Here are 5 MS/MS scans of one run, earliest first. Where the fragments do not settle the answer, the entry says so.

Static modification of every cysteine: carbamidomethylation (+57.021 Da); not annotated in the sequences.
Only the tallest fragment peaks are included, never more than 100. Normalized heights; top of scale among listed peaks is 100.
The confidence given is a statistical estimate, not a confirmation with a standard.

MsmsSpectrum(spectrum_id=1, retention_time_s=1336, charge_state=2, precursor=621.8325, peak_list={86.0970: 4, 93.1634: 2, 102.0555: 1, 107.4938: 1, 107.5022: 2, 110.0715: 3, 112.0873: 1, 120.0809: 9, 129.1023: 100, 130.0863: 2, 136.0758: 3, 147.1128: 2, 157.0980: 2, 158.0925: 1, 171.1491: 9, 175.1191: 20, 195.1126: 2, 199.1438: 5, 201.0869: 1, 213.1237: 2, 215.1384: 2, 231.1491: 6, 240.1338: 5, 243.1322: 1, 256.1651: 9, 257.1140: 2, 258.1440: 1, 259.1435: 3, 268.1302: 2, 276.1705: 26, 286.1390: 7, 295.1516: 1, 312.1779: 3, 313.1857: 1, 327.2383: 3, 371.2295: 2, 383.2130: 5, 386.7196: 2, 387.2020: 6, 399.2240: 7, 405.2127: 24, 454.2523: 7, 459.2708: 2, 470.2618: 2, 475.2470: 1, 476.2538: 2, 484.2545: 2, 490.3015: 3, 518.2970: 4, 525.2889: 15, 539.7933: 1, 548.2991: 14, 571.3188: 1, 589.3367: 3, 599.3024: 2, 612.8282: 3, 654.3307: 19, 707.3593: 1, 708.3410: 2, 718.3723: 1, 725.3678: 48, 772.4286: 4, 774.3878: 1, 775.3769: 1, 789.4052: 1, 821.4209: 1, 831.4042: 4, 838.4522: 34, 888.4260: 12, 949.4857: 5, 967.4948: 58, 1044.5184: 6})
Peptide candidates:
* FKEIAEAAAHR (0.99)
Elemental formula: C55H87N17O16; Matched intensity: 62%; Cleavages seen: 10 of 10; Residues whose order the peaks leave open: none
Fragment matches: 175.1191 [y1 +R], 312.1779 [y2 +H], 383.2130 [y3 +A], 454.2523 [y4 +A], 525.2889 [y5 +A], 654.3307 [y6 +E], 725.3678 [y7 +A], 838.4522 [y8 +I], 967.4948 [y9 +E], 484.2545 [y9++], 548.2991 [y10++ +K], 276.1705 [b2 +FK], 405.2127 [b3 +E], 518.2970 [b4 +I], 589.3367 [b5 +A], 718.3723 [b6 +E], 158.0925 [y1-NH3], 295.1516 [y2-NH3], 707.3593 [y7-H2O], 708.3410 [y7-NH3], 821.4209 [y8-NH3], 949.4857 [y9-H2O], 475.2470 [y9-H2O++], 259.1435 [b2-NH3], 387.2020 [b3-H2O], 571.3188 [b5-H2O], 490.3015 [a4], 612.8282 [precursor-H2O++], 201.0869 [internal AE], 215.1384 [internal EI-CO], 240.1338 [internal KE-H2O], 243.1322 [internal EI], 258.1440 [internal KE], 371.2295 [internal KEI], 86.0970 [imm L/I], 102.0555 [imm E], 110.0715 [imm H], 112.0873 [imm R-NH3], 120.0809 [imm F]

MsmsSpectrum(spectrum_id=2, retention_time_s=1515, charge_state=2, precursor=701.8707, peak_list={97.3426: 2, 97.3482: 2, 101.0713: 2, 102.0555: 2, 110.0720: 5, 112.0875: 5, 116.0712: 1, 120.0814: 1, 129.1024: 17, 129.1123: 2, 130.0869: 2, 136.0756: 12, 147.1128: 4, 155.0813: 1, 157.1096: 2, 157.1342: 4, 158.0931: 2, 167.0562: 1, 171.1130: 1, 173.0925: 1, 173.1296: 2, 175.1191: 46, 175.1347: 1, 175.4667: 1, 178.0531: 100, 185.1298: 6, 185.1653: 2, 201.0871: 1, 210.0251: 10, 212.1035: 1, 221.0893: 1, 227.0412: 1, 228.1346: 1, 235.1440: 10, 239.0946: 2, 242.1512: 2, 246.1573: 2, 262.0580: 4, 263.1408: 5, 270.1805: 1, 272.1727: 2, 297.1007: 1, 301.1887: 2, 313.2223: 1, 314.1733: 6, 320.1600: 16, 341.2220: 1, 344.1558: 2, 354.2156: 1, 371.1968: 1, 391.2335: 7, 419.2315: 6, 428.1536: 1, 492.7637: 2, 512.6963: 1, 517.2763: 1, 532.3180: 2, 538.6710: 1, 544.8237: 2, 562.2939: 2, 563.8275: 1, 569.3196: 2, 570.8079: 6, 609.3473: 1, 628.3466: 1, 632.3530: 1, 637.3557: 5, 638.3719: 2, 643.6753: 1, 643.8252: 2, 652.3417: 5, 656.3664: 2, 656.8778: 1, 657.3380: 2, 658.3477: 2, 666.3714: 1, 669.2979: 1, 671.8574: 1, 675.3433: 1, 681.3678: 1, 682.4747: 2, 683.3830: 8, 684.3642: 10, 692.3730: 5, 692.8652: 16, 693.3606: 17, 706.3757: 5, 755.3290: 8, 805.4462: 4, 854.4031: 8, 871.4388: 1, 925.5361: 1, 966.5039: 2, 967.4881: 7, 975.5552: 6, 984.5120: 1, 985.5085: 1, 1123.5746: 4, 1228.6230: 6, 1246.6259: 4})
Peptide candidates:
* VYGVIVSCGHRR (0.98)
Elemental formula: C60H99N21O16S; Matched intensity: 43%; Cleavages seen: 6 of 11; Residues whose order the peaks leave open: V6-R11
Fragment matches: 175.1191 [y1 +R], 871.4388 [y7], 984.5120 [y8 +I], 492.7637 [y8++], 570.8079 [y10++ +GV], 652.3417 [y11++ +Y], 263.1408 [b2 +VY], 320.1600 [b3 +G], 419.2315 [b4 +V], 532.3180 [b5 +I], 1228.6230 [b11], 157.1096 [y1-H2O], 158.0931 [y1-NH3], 755.3290 [y6-NH3], 854.4031 [y7-NH3], 966.5039 [y8-H2O], 967.4881 [y8-NH3], 1123.5746 [y10-NH3], 562.2939 [y10-NH3++], 643.8252 [y11-NH3++], 235.1440 [a2], 391.2335 [a4], 692.8652 [precursor-H2O++], 693.3606 [precursor-NH3++], 270.1805 [internal GVI], 110.0720 [imm H], 112.0875 [imm R-NH3], 136.0756 [imm Y], 985.5085 [y8 13C]

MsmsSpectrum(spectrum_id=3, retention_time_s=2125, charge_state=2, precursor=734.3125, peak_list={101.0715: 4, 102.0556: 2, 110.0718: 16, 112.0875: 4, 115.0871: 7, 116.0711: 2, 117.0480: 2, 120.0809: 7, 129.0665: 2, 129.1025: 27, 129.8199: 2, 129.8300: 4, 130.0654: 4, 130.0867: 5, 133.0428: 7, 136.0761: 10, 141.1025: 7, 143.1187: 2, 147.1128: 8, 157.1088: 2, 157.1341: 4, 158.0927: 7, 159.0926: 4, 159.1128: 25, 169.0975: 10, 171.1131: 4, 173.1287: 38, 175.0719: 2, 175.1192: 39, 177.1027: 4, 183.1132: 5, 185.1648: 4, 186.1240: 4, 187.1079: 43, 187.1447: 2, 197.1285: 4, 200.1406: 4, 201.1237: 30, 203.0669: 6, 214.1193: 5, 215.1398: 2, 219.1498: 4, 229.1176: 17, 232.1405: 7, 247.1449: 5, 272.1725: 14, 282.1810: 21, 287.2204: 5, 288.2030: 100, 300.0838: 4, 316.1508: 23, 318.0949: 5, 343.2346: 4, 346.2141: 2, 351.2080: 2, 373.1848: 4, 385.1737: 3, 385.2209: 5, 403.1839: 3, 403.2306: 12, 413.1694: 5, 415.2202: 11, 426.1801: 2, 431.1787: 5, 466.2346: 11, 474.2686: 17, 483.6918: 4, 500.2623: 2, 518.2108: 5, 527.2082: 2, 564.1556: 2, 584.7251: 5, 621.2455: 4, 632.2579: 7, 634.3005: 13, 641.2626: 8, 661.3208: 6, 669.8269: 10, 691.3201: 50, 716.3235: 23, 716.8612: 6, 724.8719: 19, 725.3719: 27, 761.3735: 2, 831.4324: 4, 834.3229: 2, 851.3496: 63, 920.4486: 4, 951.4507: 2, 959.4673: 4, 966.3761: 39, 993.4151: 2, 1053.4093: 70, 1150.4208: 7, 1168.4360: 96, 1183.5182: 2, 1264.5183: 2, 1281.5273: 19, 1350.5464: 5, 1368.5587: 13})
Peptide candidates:
* VSLDSDCGCADLR (0.99)
Elemental formula: C56H94N18O24S2; Matched intensity: 71%; Cleavages seen: 12 of 12; Residues whose order the peaks leave open: none
Fragment matches: 175.1192 [y1 +R], 288.2030 [y2 +L], 403.2306 [y3 +D], 474.2686 [y4 +A], 634.3005 [y5 +C], 691.3201 [y6 +G], 851.3496 [y7 +C], 426.1801 [y7++], 966.3761 [y8 +D], 483.6918 [y8++], 1053.4093 [y9 +S], 527.2082 [y9++], 1168.4360 [y10 +D], 584.7251 [y10++], 1281.5273 [y11 +L], 641.2626 [y11++], 1368.5587 [y12 +S], 187.1079 [b2 +VS], 415.2202 [b4 +LD], 834.3229 [b8], 157.1088 [y1-H2O], 158.0927 [y1-NH3], 385.2209 [y3-H2O], 1150.4208 [y10-H2O], 632.2579 [y11-H2O++], 1350.5464 [y12-H2O], 169.0975 [b2-H2O], 282.1810 [b3-H2O], 159.1128 [a2], 173.1287 [internal SL-CO], 175.0719 [internal DS-CO], 183.1132 [internal SL-H2O], 201.1237 [internal SL], 203.0669 [internal DS], 229.1176 [internal LD], 300.0838 [internal DSD-H2O], 316.1508 [internal SLD], 318.0949 [internal DSD], 403.1839 [internal SLDS], 431.1787 [internal LDSD], 112.0875 [imm R-NH3], 133.0428 [imm C(cam)]

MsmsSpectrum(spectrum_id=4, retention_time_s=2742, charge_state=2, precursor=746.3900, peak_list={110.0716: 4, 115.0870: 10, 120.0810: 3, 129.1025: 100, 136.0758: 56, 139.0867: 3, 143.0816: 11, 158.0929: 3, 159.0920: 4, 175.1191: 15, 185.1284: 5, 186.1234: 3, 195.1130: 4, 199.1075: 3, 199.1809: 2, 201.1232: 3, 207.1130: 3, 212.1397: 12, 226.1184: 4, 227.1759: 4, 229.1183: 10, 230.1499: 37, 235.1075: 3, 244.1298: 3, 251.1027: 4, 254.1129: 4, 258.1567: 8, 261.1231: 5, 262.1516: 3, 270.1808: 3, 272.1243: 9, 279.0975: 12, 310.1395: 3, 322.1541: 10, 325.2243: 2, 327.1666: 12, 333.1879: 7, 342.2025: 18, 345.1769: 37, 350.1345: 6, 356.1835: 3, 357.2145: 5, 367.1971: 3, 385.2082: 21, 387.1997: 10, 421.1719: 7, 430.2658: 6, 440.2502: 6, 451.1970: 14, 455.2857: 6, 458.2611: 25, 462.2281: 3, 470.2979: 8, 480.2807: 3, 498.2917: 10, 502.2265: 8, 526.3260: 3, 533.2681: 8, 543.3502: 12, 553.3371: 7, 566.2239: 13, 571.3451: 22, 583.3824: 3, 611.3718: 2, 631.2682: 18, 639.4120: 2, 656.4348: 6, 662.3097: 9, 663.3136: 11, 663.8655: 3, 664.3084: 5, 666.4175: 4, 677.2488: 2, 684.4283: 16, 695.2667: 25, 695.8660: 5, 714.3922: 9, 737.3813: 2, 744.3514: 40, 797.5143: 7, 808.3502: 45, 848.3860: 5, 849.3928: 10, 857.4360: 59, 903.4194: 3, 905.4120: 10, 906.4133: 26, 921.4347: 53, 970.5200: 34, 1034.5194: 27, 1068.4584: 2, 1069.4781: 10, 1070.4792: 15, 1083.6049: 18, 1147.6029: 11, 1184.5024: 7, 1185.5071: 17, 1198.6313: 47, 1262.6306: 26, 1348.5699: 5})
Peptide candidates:
* TKDLLLLEDEM(ox)R (0.99)
Elemental formula: C63H110N16O23S; Matched intensity: 60%; Cleavages seen: 11 of 11; Residues whose order the peaks leave open: none
Fragment matches: 175.1191 [y1 +R], 322.1541 [y2 +M(ox)], 451.1970 [y3 +E], 566.2239 [y4 +D], 695.2667 [y5 +E], 808.3502 [y6 +L], 921.4347 [y7 +L], 1034.5194 [y8 +L], 1147.6029 [y9 +L], 1262.6306 [y10 +D], 695.8660 [y11++ +K], 230.1499 [b2 +TK], 345.1769 [b3 +D], 458.2611 [b4 +L], 571.3451 [b5 +L], 684.4283 [b6 +L], 797.5143 [b7 +L], 158.0929 [y1-NH3], 258.1567 [y2-CH4SO], 387.1997 [y3-CH4SO], 502.2265 [y4-CH4SO], 631.2682 [y5-CH4SO], 744.3514 [y6-CH4SO], 857.4360 [y7-CH4SO], 903.4194 [y7-H2O], 970.5200 [y8-CH4SO], 1083.6049 [y9-CH4SO], 1198.6313 [y10-CH4SO], 663.8655 [y11-CH4SO++], 212.1397 [b2-H2O], 327.1666 [b3-H2O], 440.2502 [b4-H2O], 553.3371 [b5-H2O], 666.4175 [b6-H2O], 430.2658 [a4], 543.3502 [a5], 656.4348 [a6], 714.3922 [precursor-CH4SO++], 737.3813 [precursor-H2O++], 342.2025 [internal DLL], 357.2145 [internal KDL], 455.2857 [internal DLLL], 470.2979 [internal KDLL]
Probably mixed in: AAYDYGWEAEASR, charge 2, m/z 744.82; its peaks: 143.0816 [b2], 262.1516 [y2], 333.1879 [y3], 421.1719 [b4], 462.2281 [y4], 533.2681 [y5], 662.3097 [y6], 848.3860 [y7], 905.4120 [y8]

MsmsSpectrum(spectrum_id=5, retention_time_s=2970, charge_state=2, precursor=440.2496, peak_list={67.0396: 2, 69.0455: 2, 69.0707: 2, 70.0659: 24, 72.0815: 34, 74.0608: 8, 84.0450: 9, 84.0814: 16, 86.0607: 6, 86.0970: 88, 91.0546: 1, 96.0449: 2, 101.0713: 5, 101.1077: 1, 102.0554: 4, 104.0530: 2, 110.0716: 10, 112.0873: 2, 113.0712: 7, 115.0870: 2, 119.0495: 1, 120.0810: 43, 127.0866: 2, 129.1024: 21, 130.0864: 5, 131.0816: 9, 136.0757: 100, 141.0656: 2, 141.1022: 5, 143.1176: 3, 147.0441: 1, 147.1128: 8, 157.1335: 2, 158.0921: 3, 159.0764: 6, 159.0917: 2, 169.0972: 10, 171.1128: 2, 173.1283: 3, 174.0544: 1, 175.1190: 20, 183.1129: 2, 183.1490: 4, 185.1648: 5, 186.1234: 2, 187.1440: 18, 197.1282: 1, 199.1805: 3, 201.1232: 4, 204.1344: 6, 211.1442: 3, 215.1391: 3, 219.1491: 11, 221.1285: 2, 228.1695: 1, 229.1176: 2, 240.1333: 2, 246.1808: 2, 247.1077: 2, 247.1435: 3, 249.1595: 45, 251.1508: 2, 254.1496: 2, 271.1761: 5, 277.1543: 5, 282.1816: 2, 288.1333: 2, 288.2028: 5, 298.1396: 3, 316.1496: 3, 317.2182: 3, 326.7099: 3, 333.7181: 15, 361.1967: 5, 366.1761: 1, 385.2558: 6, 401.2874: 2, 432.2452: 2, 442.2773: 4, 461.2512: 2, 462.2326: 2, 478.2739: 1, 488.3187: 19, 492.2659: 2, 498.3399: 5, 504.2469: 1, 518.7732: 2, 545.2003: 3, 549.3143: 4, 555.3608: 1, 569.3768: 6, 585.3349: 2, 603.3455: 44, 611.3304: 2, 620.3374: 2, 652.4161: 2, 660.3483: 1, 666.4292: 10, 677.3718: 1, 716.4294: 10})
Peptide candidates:
* YIDSILR (0.50)
* YLDSLLR (0.50)
The I/L forms fit the peaks equally well.
Fragment matches, taking the likeliest candidate: 175.1190 [y1 +R], 288.2028 [y2 +L], 401.2874 [y3 +I], 488.3187 [y4 +S], 603.3455 [y5 +D], 716.4294 [y6 +I], 277.1543 [b2 +YI], 158.0921 [y1-NH3], 271.1761 [y2-NH3], 585.3349 [y5-H2O], 249.1595 [a2], 173.1283 [internal SI-CO], 183.1129 [internal SI-H2O], 201.1232 [internal SI], 229.1176 [internal ID], 298.1396 [internal IDS-H2O], 316.1496 [internal IDS], 86.0970 [imm L/I], 112.0873 [imm R-NH3], 136.0757 [imm Y]

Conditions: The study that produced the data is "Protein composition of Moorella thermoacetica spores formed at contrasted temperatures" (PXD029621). The sample material stems from Moorella thermoacetica ATCC 39073. Protein cleavage by trypsin. Spectra from Exactive Plus, fragmentation method HCD.